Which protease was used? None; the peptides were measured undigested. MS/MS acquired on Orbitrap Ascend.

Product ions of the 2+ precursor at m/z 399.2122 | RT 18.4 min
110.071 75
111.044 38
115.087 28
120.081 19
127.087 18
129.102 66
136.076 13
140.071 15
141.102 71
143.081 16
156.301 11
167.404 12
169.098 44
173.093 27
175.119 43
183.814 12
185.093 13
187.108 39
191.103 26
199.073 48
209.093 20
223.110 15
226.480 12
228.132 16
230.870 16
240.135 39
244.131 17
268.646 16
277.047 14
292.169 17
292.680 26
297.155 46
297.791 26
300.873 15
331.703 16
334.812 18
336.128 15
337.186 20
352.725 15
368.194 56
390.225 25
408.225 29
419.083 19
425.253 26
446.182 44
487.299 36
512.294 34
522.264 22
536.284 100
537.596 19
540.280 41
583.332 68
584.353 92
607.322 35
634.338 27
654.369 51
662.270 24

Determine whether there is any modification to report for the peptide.
Negative.

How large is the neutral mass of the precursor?
The calculation (m/z − 1.00728) × 2 returns 796.410 Da.

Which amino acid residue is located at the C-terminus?
A, that is, alanine.

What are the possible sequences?
APAPAQATA
P(correct): 99%

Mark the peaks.
y2 +TA at 191.103, b2 +AP at 169.098, b3 +A at 240.135, b4 +P at 337.186, b5 +A at 408.225, b6 +Q at 536.284, b7 +A at 607.322, y2-H2O at 173.093, y3-H2O at 244.131, y6-H2O at 540.280, a2 at 141.102, internal PAQ at 297.155, internal APAQ at 368.194

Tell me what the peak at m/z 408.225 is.
m/z 408.225 corresponds to b5, i.e. the first 5 residues (APAPA), charge 1+.

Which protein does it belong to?
Alpha/beta hydrolase domain-containing protein 17C (ABHD17C, Q6PCB6), residues 56 to 64.